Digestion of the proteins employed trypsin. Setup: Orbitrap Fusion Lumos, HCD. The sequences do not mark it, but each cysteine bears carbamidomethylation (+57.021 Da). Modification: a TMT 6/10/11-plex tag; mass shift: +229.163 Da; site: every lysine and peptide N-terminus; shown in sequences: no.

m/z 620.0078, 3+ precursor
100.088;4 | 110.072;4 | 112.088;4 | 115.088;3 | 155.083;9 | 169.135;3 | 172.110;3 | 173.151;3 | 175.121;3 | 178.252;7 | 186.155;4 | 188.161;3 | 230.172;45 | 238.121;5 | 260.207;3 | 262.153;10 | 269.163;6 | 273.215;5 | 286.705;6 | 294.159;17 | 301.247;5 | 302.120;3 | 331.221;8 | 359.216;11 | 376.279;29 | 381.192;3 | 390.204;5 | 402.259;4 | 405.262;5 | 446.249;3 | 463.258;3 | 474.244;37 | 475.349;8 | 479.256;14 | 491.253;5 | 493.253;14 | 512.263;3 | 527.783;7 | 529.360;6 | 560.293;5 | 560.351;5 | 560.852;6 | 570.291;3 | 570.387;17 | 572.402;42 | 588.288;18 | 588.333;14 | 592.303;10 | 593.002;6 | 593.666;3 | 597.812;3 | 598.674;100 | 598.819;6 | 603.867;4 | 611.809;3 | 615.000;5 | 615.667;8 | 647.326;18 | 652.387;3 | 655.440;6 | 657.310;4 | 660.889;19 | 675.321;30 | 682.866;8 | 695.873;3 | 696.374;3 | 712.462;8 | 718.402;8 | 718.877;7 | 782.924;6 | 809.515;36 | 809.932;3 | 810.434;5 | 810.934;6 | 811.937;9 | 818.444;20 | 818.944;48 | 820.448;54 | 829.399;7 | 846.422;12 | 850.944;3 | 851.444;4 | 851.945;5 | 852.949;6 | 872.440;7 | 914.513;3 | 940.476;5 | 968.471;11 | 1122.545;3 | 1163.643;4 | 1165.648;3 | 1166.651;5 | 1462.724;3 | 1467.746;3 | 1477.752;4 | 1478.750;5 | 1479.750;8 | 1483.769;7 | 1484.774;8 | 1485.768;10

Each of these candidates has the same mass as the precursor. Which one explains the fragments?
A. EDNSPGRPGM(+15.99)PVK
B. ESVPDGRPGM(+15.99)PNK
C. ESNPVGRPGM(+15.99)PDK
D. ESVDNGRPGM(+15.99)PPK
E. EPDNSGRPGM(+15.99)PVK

The answer is A. Matched b and y ions stand at 11 for A, 3 for B, 4 for C, 4 for D and 8 for E.

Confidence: secure
Matched peaks:
m/z 112.088: Imm-R-NH3
m/z 230.172: tag ion
m/z 286.705: y3^2
m/z 302.120: int(PGM(+15.99))
m/z 331.221: a1
m/z 359.216: b1
m/z 376.279: y1
m/z 446.249: a2
m/z 474.244: b2
m/z 475.349: y2
m/z 493.253: b7^2
m/z 560.293: a3
m/z 570.291: b9^2
m/z 572.402: y3
m/z 588.288: b3
m/z 598.674: precursor-CH4SO^3
m/z 647.326: a4
m/z 655.440: y4-CH4SO
m/z 657.310: b4-H2O
m/z 675.321: b4
m/z 712.462: y5-CH4SO
m/z 809.515: y6-CH4SO
m/z 829.399: b6
m/z 968.471: b7-NH3
m/z 1122.545: b9-NH3